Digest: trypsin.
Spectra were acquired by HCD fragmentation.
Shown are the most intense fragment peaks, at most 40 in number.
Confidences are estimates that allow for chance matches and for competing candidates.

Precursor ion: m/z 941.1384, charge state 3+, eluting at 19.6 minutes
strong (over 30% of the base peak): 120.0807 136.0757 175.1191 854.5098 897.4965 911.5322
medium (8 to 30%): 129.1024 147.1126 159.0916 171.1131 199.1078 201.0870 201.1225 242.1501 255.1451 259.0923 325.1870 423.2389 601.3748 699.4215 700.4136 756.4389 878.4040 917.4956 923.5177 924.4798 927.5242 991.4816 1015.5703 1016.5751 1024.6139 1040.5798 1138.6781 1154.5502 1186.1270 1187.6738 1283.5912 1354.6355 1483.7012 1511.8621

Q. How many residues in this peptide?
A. Residue count: 25.

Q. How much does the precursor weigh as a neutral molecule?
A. The calculation (m/z − 1.00728) × 3 returns 2820.393 Da.

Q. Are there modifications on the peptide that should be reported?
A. None.

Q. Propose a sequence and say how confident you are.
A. FTTLDHYIYEAEEANLGPGVVVVER
P(correct): 99%
Lower-ranked matches: none found

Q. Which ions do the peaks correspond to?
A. {"y(1)": 175.1191, "y(5)": 601.3748, "y(8)": 854.5098, "y(9)": 911.5322, "y(10)": 1024.6139, "b(7)": 878.4040, "b(8)": 991.4816, "b(9)": 1154.5502, "b(10)": 1283.5912, "b(11)": 1354.6355, "internal LG": 171.1131, "internal EA": 201.0870, "internal EE": 259.0923, "internal LGPG": 325.1870, "immonium F": 120.0807, "immonium Y": 136.0757}

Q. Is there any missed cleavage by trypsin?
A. Missed cleavages: none.

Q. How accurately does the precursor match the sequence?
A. Theoretical m/z = 941.1396, thus error = -1.3 ppm.

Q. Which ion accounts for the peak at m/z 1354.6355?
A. The signal at m/z 1354.6355 corresponds to b(11), namely the first 11 residues (FTTLDHYIYEA), charge 1+.